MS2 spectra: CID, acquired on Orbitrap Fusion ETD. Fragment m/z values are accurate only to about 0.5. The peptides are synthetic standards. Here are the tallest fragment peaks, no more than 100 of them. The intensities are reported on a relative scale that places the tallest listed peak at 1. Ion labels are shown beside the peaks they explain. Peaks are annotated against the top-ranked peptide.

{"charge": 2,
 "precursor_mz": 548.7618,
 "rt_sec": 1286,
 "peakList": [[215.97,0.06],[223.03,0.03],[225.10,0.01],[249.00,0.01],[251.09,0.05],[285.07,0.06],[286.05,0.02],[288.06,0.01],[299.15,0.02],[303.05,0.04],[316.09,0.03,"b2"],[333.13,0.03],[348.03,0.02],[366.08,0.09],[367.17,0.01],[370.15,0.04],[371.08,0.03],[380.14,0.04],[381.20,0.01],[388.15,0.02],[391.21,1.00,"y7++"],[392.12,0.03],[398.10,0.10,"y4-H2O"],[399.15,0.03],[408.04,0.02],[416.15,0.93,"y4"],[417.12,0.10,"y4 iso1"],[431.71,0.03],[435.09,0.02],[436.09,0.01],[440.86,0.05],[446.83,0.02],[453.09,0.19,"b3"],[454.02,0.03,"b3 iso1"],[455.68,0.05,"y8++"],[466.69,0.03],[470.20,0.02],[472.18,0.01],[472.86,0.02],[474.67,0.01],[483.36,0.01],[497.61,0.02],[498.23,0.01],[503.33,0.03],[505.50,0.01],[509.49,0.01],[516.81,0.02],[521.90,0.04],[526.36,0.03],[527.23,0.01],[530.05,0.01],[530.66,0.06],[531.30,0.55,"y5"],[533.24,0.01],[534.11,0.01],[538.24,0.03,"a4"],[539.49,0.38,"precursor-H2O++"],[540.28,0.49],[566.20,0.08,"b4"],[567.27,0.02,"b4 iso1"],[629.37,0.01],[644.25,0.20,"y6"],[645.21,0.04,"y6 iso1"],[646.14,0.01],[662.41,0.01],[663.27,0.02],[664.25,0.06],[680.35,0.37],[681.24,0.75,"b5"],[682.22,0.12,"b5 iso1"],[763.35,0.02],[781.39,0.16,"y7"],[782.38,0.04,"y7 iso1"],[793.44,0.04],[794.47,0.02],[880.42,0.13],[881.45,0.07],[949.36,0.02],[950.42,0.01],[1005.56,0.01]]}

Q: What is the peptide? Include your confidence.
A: WEHIDPSGR
Confidence: firm, 99%

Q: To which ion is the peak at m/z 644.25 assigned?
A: For m/z 644.25, the assignment is y6: the last 6 residues (IDPSGR), charge 1+.

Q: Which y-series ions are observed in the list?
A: y4, y5, y6, y7 and y8.

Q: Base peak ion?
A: m/z 391.21 represents y7++, namely the last 7 residues (HIDPSGR), charge 2+.

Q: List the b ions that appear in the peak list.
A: b2, b3, b4 and b5.